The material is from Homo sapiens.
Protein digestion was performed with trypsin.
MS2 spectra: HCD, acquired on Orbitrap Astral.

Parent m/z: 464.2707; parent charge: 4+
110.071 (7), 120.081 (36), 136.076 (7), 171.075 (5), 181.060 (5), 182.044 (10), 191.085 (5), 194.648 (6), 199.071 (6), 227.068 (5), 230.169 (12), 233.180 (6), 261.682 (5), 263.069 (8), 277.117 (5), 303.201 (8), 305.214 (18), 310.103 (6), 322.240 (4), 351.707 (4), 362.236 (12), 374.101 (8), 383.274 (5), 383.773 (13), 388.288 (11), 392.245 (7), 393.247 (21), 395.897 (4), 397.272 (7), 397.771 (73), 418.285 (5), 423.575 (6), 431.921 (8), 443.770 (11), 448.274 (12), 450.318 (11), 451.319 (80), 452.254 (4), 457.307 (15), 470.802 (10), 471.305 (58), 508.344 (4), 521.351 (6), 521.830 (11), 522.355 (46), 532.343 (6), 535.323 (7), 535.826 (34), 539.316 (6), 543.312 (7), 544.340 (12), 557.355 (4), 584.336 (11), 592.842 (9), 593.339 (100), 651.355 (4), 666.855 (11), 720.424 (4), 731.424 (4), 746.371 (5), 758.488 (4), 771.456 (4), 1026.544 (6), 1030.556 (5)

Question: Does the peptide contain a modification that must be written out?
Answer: Yes. To report: a TMTpro tag on the N-terminus, a TMTpro tag on K2, oxidation on M6 and a TMTpro tag on K8.

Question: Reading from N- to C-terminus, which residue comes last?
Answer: Lysine [K].

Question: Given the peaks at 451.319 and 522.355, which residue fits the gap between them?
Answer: That is a gap of 71.036, so it matches alanine (A) (residue mass 71.037).

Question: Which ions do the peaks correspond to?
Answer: y_1 +K(+304.21) (451.32) | y_2 +A (522.36) | y_2++ (261.68) | b_1 +(+304.21)-G (362.24) | b_2++ +K(+304.21) (397.77) | b_3++ +F (471.31) | b_4++ +E (535.83) | b_5++ +D (593.34) | b_6++ +M(+15.99) (666.86) | y_4-CH4SO (720.42) | b_5-H2O++ (584.34) | internal DM(+15.99) (263.07) | internal FE (277.12) | immonium F (120.08) | whole tag (305.21)

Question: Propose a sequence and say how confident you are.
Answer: (+304.21)-GK(+304.21)FEDM(+15.99)AK(+304.21) (0.99)

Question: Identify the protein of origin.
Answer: High mobility group protein B1 (HMGB1, P09429), residues 58 to 65; number of other genes with the same peptide: 2.

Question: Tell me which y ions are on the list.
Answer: y1 and y2.